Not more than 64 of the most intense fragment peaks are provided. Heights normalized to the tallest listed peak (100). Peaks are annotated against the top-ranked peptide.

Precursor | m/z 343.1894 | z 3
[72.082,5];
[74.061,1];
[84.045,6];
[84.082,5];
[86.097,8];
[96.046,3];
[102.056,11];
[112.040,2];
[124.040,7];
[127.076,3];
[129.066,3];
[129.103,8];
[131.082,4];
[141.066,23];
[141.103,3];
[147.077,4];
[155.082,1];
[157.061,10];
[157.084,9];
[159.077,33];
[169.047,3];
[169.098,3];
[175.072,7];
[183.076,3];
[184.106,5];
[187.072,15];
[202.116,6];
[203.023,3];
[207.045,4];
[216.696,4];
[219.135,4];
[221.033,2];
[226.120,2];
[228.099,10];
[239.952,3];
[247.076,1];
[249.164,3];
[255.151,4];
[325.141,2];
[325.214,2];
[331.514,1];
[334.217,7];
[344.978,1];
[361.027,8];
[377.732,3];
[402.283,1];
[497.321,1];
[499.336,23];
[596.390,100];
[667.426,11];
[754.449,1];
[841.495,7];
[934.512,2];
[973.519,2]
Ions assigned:
V immonium	72.082
E-H2O immonium	84.045
K-NH3 immonium	84.082
E immonium	102.056
internal-AP-CO	141.103
internal-SS-CO	147.077
internal-SS-H2O	157.061
a2	159.077
internal-AP	169.098
internal-SS	175.072
b2	187.072
y6++	334.217
y7++	377.732
y3	402.283
y4	499.336
y5	596.390
y6	667.426
y8	841.495
Shortlist:
  GESSAPPRKV	99%
Modifications: none
Molecular formula: C43H74N14O15
Precursor error: +0.5 ppm
Matched intensity: 63%
Bonds covered: 6 of 9

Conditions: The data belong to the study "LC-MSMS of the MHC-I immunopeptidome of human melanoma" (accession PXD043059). The sample originates from Homo sapiens. Conditions of this sample: extract: MHC class I immunoprecipitated peptides. Note that the peptides were measured with no protease digestion. Data were collected on orbitrap.